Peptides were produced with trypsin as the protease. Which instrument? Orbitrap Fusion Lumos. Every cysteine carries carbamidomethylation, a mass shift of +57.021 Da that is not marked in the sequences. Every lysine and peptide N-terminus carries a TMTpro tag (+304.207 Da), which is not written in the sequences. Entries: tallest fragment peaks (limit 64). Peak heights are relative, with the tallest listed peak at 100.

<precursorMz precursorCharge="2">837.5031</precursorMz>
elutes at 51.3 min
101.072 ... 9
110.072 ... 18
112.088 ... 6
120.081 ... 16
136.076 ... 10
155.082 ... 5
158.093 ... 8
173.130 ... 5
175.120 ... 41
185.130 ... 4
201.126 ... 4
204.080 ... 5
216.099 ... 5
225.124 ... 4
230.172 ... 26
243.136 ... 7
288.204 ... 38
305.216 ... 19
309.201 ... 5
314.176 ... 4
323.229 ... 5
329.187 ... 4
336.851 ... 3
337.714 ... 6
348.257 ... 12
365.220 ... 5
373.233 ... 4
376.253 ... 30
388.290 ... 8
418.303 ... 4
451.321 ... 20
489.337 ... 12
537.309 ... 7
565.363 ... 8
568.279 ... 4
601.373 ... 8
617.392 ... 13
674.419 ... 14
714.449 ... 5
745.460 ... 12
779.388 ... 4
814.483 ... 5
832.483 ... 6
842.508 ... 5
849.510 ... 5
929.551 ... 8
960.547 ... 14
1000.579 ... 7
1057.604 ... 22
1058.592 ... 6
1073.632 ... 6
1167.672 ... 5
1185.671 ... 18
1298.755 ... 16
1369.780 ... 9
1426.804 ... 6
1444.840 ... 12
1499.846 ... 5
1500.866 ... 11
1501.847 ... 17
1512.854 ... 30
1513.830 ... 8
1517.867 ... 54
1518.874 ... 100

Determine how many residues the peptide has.
Its length is 13 residues.

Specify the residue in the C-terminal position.
Residue: arginine (R).

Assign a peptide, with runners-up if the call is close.
ALQGASQIIAEIR
Assignment confidence: 0.99

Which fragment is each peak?
175.120: y1 | 288.204: y2 | 376.253: b1 | 1057.604: y10 | 305.216: intact tag | 1185.671: y11 | 1298.755: y12 | 960.547: b7 | 674.419: b4 | 617.392: b3 | 745.460: b5 | 348.257: a1 | 489.337: b2 | 101.072: Imm-Q | 1369.780: b11-NH3 | 929.551: y8 | 158.093: y1-NH3 | 601.373: y5 | 1000.579: y9 | 832.483: b6 | 112.088: Imm-R-NH3 | 1073.632: b8 | 216.099: GAS internal | 814.483: b6-H2O | 1499.846: b12 | 842.508: y7 | 714.449: y6

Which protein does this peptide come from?
Dynamin-1-like protein (Dnm1l, Q8K1M6), residues 719 to 731.

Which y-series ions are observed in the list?
y1, y2, y5, y6, y7, y8, y9, y10, y11 and y12.